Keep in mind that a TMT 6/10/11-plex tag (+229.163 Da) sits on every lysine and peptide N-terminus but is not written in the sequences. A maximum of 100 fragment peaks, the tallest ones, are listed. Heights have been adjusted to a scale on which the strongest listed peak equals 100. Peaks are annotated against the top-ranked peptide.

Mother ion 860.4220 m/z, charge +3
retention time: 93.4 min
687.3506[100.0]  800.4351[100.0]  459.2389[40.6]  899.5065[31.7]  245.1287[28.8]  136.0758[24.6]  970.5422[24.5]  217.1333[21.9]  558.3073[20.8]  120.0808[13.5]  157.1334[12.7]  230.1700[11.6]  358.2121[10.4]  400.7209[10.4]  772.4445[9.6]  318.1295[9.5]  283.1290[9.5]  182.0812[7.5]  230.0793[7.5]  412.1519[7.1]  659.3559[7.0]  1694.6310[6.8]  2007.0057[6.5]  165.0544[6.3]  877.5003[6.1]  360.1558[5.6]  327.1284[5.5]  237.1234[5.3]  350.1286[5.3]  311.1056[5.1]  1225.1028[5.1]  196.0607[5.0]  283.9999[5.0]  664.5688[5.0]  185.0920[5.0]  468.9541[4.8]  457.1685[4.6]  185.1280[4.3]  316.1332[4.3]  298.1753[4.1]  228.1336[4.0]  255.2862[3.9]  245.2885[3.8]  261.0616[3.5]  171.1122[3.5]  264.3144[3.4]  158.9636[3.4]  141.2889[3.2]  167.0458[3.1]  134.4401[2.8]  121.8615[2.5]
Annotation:
y1 +Y 182.0812
y2 +T 283.1290
b2 +ND 459.2389
b3 +V 558.3073
b4 +E 687.3506
b5 +L 800.4351
b6 +V 899.5065
b7 +A 970.5422
y3-H2O 412.1519
a4 659.3559
a5 772.4445
internal AI-CO 157.1334
internal VA 171.1122
internal AI 185.1280
internal PF-CO 217.1333
internal IN 228.1336
internal ND 230.0793
internal PF 245.1287
internal YM(ox) 311.1056
internal TTD 318.1295
internal NDP 327.1284
internal PFI 358.2121
internal DPF 360.1558
F immonium 120.0808
Y immonium 136.0758
tag ion 230.1700
Likeliest peptide: NDVELVAINDPFITTDYM(ox)TY
Estimated confidence: 0.85
Alternative assignments: NDVELVAINDP(ox)FITTDYMTY, 0.05
Molecular formula: C113[13C]4H176N23[15N]O39S; Monoisotopic mass: 2578.2352 Da; Matched intensity: 82%; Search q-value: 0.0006; Source protein: Glyceraldehyde-3-phosphate dehydrogenase (KIW84_052836, A0A9D4WR48); Residues: 29-48; Cleavage: one end was not made by the enzyme

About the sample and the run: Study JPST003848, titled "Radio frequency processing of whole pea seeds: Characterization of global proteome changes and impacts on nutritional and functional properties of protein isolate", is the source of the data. Organism(s): Lathyrus oleraceus subsp. oleraceus. Sample details: material: seed protein isolate. Protein cleavage by trypsin. Peptides were fragmented with HCD and the spectra were recorded on Q Exactive.